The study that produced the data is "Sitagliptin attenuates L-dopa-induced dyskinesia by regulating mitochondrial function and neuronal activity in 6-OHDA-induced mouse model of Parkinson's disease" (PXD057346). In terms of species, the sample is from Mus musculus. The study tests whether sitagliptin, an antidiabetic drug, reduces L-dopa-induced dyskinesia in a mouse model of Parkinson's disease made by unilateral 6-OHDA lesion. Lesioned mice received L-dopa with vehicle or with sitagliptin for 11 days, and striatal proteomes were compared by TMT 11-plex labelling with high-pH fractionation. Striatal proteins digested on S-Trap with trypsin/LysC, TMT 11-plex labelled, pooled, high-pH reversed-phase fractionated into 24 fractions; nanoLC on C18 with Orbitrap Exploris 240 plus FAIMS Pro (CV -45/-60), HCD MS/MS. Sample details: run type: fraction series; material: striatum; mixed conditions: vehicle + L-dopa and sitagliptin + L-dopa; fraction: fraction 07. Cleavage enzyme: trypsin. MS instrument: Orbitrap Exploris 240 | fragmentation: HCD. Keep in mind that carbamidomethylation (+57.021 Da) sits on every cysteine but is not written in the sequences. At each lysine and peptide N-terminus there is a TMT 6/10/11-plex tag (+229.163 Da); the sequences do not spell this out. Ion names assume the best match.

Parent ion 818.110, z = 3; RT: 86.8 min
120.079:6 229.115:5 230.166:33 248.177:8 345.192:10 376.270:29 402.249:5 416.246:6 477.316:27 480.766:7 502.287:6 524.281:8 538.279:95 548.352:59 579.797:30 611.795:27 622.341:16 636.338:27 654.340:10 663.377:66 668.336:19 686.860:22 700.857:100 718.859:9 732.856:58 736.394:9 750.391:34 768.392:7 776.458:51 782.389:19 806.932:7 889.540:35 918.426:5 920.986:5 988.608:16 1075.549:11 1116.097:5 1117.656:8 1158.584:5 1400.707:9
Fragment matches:
y1 +K	376.27
y2 +T	477.32
y3 +A	548.35
y4 +D	663.38
y5 +L	776.46
y6 +L	889.54
y7 +V	988.61
y8 +E	1117.66
b1 +D	345.19
b3++ +KE	416.25
b4++ +E	480.77
b5 +D	1075.55
b5++	538.28
b6++ +M(ox)	611.80
b7++ +L	668.34
b8++ +E	732.86
b9++ +V	782.39
b6-CH4SO	1158.58
b8-CH4SO	1400.71
internal EV	229.12
cleaved tag	230.17
Proposed peptides:
#1 DKEEDM(ox)LEVLLDATK: almost certain
Formula: C98[13C]12H185N20[15N]3O36S | Monoisotopic mass: 2451.3387 Da | Share of listed intensity explained: 65% | Source protein: Tenascin-R (Tnr, Q8BYI9) | Precursor neutral mass: 2451.308 Da | Stretches of unproven order: K2-E3